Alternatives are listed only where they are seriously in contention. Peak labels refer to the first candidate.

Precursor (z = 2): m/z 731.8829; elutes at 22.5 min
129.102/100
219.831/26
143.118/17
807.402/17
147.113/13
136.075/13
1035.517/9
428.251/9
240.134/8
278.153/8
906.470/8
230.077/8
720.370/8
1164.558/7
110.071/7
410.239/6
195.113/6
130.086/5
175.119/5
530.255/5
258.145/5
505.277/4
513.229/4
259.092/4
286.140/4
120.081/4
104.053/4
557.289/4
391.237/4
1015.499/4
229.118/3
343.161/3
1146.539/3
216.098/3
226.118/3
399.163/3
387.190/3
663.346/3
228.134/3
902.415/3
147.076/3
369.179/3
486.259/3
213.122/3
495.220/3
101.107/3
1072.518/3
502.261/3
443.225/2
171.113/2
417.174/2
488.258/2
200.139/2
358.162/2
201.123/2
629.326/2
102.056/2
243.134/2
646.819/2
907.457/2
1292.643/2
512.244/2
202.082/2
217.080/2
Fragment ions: y1+ 147.113 | y2+ 278.153 | y3+ 391.237 | y4+ 505.277 | y6+ 663.346 | y7+ 720.370 | y8+ 807.402 | y9+ 906.470 | y10+ 1035.517 | y11+ 1164.558 | y12+ 1292.643 | y12++ 646.819 | b2+ 171.113 | b4+ 428.251 | b5+ 557.289 | b11+ 1072.518 | y1-H2O+ 129.102 | y1-NH3+ 130.086 | y4-NH3+ 488.258 | y11-H2O+ 1146.539 | b4-H2O+ 410.239 | a2+ 143.118 | int(SGG) 202.082 | int(GGT) 216.098 | int(EEV) 358.162 | int(KEE-H2O) 369.179 | int(KEE) 387.190 | Imm-K 101.107 | Imm-E 102.056 | Imm-M 104.053
First choice: GIKEEVSGGTNLMK [99%]
PTMs: none
Calculated mass: 1461.7497 Da
Error: +1.0 ppm
Share of listed intensity explained: 63%
Backbone bonds with an ion: 11 of 13
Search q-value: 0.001
Organism: Plasmodium falciparum
Neutral mass: 1461.751 Da
Cleavage: one end was not made by the enzyme

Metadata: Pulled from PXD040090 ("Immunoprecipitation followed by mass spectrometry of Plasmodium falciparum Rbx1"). The sample was prepared from Plasmodium falciparum 3D7. Recorded for this sample: genotype: episomal PfRbx1-myc expression; treatment: Myc-Trap immunoprecipitation; extract: anti-Myc immunoprecipitate eluate. The proteins underwent trypsin digestion. MS/MS on Q Exactive HF, fragmentation by HCD.